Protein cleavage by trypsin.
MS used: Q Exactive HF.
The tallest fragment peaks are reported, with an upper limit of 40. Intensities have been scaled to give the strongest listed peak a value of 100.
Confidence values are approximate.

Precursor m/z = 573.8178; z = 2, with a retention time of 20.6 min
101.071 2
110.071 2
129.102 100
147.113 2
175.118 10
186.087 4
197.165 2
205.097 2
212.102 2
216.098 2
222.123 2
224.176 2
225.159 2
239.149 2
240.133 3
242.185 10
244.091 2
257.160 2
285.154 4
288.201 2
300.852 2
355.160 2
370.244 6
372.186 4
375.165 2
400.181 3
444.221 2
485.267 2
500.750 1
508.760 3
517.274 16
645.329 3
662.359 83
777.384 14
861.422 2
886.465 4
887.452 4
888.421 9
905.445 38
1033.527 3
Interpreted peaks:
mz,ion
175.118,y1 +R
288.201,y2 +L
662.359,y5 +PNY
777.384,y6 +D
905.445,y7 +Q
1033.527,y8 +K
517.274,y8^2
242.185,b2 +IK
370.244,b3 +Q
485.267,b4 +D
645.329,y5-17
888.421,y7-17
444.221,y7-18^2
508.760,y8-17^2
224.176,b2-18
225.159,b2-17
212.102,internal PN
216.098,internal QD-28
244.091,internal QD
257.160,internal KQ
372.186,internal KQD
375.165,internal PNY
101.071,Q immonium
Rank 1: IKQDPNYLR
ID confidence: very strong
Close rivals: none close
Modified residues: none
Calculated mass: 1145.6193 Da
Error: +1.5 ppm
Share of listed intensity explained: 61%
Precursor neutral mass: 1145.621 Da
Order taken from the database: P5-Y7